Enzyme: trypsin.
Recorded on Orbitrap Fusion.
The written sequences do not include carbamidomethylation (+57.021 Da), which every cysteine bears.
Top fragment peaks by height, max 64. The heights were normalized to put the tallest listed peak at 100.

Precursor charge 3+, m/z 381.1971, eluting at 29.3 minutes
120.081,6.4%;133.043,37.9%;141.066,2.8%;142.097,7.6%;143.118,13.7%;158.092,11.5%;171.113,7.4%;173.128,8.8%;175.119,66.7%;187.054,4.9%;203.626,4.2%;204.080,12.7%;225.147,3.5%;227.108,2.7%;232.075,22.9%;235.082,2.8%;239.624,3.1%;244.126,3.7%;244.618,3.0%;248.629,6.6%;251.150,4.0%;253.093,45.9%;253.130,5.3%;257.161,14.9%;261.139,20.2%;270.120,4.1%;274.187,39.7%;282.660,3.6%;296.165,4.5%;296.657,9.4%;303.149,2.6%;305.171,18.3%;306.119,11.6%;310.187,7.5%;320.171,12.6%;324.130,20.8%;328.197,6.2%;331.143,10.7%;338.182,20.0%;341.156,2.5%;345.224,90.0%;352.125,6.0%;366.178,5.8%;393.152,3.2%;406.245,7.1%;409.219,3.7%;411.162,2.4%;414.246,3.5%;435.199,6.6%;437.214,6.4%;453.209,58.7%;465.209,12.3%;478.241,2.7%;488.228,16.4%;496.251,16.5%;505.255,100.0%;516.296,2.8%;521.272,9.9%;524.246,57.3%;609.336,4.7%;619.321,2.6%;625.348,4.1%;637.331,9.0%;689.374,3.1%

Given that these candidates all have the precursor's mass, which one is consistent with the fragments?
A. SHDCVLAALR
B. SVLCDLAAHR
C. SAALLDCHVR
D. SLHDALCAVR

Answer: D, SLHDALCAVR. Totals of matched b and y ions: 1 for A, 2 for B, 2 for C and 11 for D.

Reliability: 99%
Explained peaks:
m/z 133.043: C(cam) immonium
m/z 143.118: internal-AV-CO
m/z 158.092: y1-NH3+
m/z 171.113: internal-AV
m/z 173.128: a2+
m/z 175.119: y1+
m/z 204.080: internal-CA-CO
m/z 227.108: b4++
m/z 232.075: internal-CA
m/z 244.618: y4-NH3++
m/z 251.150: internal-LH
m/z 253.093: internal-HD
m/z 253.130: y4++
m/z 257.161: y2-NH3+
m/z 274.187: y2+
m/z 310.187: a3+
m/z 320.171: b3-H2O+
m/z 324.130: internal-HDA
m/z 328.197: y3-NH3+
m/z 331.143: internal-CAV
m/z 338.182: b3+
m/z 345.224: y3+
m/z 366.178: internal-LHD
m/z 435.199: b4-H2O+
m/z 437.214: internal-LHDA
m/z 453.209: b4+
m/z 488.228: y4-NH3+
m/z 496.251: a5+
m/z 505.255: y4+
m/z 524.246: b5+
m/z 609.336: a6+
m/z 619.321: b6-H2O+
m/z 637.331: b6+
m/z 689.374: y6+